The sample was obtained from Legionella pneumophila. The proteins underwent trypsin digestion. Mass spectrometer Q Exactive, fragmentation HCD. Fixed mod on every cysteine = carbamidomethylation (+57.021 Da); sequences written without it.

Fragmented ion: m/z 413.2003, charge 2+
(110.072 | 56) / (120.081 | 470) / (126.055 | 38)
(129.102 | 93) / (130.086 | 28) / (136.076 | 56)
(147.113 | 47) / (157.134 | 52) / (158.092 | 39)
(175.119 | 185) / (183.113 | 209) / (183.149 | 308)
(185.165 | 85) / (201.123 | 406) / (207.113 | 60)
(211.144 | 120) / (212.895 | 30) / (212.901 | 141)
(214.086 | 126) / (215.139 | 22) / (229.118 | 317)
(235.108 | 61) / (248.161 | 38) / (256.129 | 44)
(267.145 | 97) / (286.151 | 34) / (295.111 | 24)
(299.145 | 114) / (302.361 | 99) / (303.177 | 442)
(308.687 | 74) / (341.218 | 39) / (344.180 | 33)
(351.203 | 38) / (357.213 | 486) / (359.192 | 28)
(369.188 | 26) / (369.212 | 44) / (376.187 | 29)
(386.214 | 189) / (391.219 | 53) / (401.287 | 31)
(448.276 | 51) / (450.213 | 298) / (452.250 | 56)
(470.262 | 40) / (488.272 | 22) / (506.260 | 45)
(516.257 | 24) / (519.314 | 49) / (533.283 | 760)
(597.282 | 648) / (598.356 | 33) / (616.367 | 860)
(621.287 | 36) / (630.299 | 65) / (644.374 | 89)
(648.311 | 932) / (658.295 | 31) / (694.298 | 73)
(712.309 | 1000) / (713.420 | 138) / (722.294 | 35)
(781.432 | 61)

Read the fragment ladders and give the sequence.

Precursor neutral mass is 824.386 Da (m/z 413.2003, charge state 2+).

We read the y series from the C-terminus, starting from water plus a proton (19.018):
y1 175.119: +156.101 = R
y 303.177: +128.058 = a mass that would fit Q, or A + G
y 450.213: +147.036 = M(+15.99)
y 597.282: +147.069 = F
y 712.309: +115.027 = D
Between the last y ion and the whole peptide (MH+): 113.08 = L/I

b ions read from the N-terminal end; the starting point is a proton (1.007):
b2 229.118: +228.111 = a mass that would fit D + L/I, or E + V, or M + P
b3 376.187: +147.069 = F

These singly charged ions give only part of the sequence: LDFM(ox)(128.058 Da)R. L = Leu or Ile.

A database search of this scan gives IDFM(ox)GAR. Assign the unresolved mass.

The gap of 128.058 is GA, calculated 128.059.
Whole peptide: calculated 824.385 Da, measured 824.386.

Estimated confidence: very strong
Fragment assignments: [(175.119, "y1"), (303.177, "y3"), (450.213, "y4"), (597.282, "y5"), (299.145, "y5^2+"), (712.309, "y6"), (229.118, "b2"), (376.187, "b3"), (158.092, "y1-17"), (286.151, "y3-17"), (386.214, "y4-64"), (533.283, "y5-64"), (267.145, "y5-64^2+"), (648.311, "y6-64"), (694.298, "y6-18"), (201.123, "a2"), (120.081, "imm(F)")]